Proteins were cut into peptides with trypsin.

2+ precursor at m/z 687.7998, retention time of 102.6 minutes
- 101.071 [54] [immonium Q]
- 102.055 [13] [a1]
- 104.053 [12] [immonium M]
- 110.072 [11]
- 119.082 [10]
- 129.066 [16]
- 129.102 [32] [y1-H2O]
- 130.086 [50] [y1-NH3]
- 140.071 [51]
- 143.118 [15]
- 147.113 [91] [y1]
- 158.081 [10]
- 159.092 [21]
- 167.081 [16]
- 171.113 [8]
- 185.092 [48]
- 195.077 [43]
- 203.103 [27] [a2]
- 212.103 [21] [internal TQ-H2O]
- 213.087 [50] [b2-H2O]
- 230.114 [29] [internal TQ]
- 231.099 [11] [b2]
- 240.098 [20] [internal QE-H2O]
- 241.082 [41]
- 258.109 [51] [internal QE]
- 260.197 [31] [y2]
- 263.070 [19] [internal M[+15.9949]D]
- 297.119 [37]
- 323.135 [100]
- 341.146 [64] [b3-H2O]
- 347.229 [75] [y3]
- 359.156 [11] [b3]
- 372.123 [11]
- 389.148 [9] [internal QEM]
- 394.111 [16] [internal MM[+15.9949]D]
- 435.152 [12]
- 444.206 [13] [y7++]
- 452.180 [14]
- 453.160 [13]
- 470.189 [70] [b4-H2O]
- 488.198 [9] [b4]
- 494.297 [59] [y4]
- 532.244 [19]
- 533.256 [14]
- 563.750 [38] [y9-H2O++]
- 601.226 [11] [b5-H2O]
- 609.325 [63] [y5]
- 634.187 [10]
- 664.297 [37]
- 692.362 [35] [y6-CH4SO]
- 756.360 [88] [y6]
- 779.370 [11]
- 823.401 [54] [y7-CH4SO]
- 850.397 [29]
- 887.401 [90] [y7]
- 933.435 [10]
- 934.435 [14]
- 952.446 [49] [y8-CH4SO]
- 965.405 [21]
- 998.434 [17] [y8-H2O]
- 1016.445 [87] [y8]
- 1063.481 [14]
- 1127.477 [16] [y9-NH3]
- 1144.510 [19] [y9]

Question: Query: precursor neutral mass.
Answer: In daltons, 1373.585, from (m/z − 1.00728) × 2.

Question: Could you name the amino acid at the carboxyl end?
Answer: Lysine, written K.

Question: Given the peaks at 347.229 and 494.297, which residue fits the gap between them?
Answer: Here the gap is 147.068, a match for phenylalanine (F) with its residue mass of 147.068.

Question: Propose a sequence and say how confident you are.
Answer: ETQEMM[+15.9949]DFSIK
Est. probability: 0.99
Another precursor seems to contribute: IGEVHDGAATM[+15.9949]DWMEQEK [z=3] - b2 171.113, y4 533.256, y5 664.297, b8 779.370, y7 965.405